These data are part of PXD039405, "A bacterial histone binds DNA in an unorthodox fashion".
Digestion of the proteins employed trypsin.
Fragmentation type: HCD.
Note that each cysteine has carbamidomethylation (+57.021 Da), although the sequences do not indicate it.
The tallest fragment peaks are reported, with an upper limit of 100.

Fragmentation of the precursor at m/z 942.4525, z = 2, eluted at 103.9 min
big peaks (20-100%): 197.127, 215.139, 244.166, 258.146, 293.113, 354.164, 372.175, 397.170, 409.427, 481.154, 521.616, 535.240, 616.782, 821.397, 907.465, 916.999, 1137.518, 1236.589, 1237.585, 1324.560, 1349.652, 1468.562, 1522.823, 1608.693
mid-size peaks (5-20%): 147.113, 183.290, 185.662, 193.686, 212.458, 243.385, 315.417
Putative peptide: EIEYLVDDNRVFDEK (very strong, 99%)
PTMs: none
Chemical formula: C83H126N20O30
Precursor error: -2.3 ppm
Share of listed intensity explained: 51%
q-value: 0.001
Peak labels:
215.139 → a2
1237.585 → y10 M+1
535.240 → b4
372.175 → b3
1236.589 → y10
1137.518 → y9
258.146 → y2-18
907.465 → y7
354.164 → b3-18
821.397 → y13(2+)
293.113 → internal EY
147.113 → y1